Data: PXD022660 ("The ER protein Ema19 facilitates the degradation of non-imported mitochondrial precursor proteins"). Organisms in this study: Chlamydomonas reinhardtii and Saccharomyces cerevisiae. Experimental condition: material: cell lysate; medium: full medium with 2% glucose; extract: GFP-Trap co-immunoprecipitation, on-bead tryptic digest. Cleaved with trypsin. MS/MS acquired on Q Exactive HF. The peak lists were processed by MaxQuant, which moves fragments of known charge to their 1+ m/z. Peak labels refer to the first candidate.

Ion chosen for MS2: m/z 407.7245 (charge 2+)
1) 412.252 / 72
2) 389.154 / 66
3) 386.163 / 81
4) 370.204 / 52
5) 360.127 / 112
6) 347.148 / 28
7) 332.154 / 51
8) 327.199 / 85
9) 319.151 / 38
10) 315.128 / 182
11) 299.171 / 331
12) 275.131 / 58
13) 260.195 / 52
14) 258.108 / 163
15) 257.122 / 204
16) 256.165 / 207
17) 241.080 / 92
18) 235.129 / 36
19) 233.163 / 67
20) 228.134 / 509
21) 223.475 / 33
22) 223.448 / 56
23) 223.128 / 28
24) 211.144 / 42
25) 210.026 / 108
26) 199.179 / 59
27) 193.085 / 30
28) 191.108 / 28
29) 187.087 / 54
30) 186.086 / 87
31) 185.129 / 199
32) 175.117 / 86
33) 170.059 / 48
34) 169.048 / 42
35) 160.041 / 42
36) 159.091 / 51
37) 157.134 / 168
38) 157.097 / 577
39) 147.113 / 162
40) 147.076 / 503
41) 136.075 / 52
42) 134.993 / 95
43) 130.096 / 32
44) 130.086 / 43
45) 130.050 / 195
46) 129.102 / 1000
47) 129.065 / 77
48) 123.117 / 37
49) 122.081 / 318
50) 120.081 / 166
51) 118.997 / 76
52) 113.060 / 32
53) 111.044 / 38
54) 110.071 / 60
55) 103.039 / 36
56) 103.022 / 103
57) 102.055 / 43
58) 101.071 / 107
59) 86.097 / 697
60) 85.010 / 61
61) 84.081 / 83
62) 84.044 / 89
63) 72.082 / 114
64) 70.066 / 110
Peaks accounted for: [(147.076, "y1"), (275.131, "y2"), (332.154, "y3"), (157.097, "b1"), (228.134, "b2"), (299.171, "b3"), (412.252, "b4"), (129.065, "y1-H2O"), (130.050, "y1-NH3"), (257.122, "y2-H2O"), (258.108, "y2-NH3"), (315.128, "y3-NH3"), (386.163, "y4-NH3"), (129.102, "a1"), (157.134, "internal-AL-CO"), (185.129, "internal-AL"), (186.086, "internal-GQ"), (256.165, "internal-AAL"), (84.044, "imm(Q-NH3)"), (86.097, "imm(L/I)"), (101.071, "imm(Q)")]
ID: [Carbamyl]-IAALAGQQ - 85%
PTMs: carbamylation on the N-terminus; Precursor error: -0.0 ppm; Explained intensity: 65%; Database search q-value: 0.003; Neutral mass: 813.434 Da; Order taken from the database: none